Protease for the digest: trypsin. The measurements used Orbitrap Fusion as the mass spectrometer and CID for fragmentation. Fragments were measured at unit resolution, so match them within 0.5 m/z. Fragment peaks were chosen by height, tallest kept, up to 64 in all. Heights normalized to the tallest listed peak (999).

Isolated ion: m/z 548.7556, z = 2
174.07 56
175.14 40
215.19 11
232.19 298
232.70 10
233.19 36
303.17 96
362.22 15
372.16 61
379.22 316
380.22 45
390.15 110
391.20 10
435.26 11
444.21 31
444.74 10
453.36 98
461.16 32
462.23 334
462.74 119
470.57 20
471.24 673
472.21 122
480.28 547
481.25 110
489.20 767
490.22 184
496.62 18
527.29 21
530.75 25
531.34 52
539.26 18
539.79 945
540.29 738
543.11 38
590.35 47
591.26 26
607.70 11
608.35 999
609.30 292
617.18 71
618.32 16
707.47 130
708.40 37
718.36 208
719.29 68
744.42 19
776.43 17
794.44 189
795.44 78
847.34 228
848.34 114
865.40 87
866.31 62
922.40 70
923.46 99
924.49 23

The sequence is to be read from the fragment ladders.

Precursor neutral mass is 1095.497 Da (m/z 548.7556, charge state 2+).

y series, read from the C-terminus, beginning at water plus a proton (19.018):
y1 175.14: +156.12 = R
y2 232.19: +57.05 = G
y3 379.22: +147.03 = F
y4 480.28: +101.06 = T
y5 608.35: +128.07 = K/Q
y6 707.47: +99.12 = V
y7 794.44: +86.97 = S
y8 923.46: +129.02 = E
How far from the last y ion to MH+? 173.04 = a stretch of undetermined residues

Beginning at a proton (1.007), read the b ions from the N-terminus:
b? 174.07: +173.06 = a stretch of undetermined residues
b? 303.17: +129.10 = E
b? 390.15: +86.98 = S
b? 489.20: +99.05 = V
b? 617.18: +127.98 = K/Q
b? 718.36: +101.18 = T
b? 865.40: +147.04 = F
b? 922.40: +57.00 = G
What remains between the final b ion and the whole peptide (MH+, less water)? 156.09 = R

These singly charged ions give only part of the sequence: [gap 173.06]ESV(K/Q)TFGR.

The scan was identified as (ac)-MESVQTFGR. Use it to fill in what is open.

(ac)-M accounts for the 173.06 gap (calc. 173.051).
Its calculated mass is 1095.502 Da, and the precursor gives 1095.497.

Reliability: 99%
Explained peaks:
608.35,y5
539.79,precursor-H2O++
489.20,b4
471.24,b4-H2O
480.28,y4
462.23,y8++
379.22,y3
232.19,y2
609.30,y5 M+1
847.34,b7-H2O
718.36,b6
794.44,y7
490.22,b4 M+1
707.47,y6
472.21,b4-H2O M+1
390.15,b3
481.25,y4 M+1
923.46,y8
453.36,y8-H2O++
303.17,b2
865.40,b7
795.44,y7 M+1
617.18,b5
922.40,b8
719.29,b6 M+1
866.31,b7 M+1
372.16,b3-H2O
174.07,b1
590.35,y5-H2O
380.22,y3 M+1
175.14,y1
708.40,y6 M+1
461.16,a4
924.49,y8 M+1
776.43,y7-H2O
618.32,b5 M+1
391.20,b3 M+1